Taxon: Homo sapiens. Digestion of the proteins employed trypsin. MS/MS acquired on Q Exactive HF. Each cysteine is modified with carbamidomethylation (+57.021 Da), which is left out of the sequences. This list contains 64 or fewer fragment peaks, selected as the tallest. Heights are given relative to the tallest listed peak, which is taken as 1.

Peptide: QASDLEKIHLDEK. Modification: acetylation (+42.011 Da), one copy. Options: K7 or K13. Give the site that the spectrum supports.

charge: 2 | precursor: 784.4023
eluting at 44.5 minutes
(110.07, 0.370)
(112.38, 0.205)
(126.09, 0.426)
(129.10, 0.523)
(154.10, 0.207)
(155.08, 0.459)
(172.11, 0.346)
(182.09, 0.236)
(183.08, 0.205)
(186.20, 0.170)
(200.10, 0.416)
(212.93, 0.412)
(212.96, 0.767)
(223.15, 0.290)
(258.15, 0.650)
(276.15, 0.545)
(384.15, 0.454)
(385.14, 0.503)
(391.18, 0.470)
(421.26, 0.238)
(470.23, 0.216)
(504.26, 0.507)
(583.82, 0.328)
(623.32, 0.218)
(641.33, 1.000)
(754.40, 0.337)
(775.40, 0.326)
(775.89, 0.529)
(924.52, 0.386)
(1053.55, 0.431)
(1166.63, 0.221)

The modification is assigned to K7: QASDLEK[Acetyl]IHLDEK. On the basis of y2 at 276.15, y3 at 391.18 and y4 at 504.26, the site that fits is K7, not K13.

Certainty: 99%
Assignments: imm(H) = 110.07, imm(K(ac)-NH3) = 126.09, y1-H2O = 129.10, a2 = 172.11, b2-H2O = 182.09, b2-NH3 = 183.08, b2 = 200.10, y2-H2O = 258.15, y2 = 276.15, b4-H2O = 384.15, b4-NH3 = 385.14, y3 = 391.18, internal K[Acetyl]IH = 421.26, y4 = 504.26, y9++ = 583.82, y5-H2O = 623.32, y5 = 641.33, y6 = 754.40, p-H2O++ = 775.40, p-NH3++ = 775.89, y7 = 924.52, y8 = 1053.55, y9 = 1166.63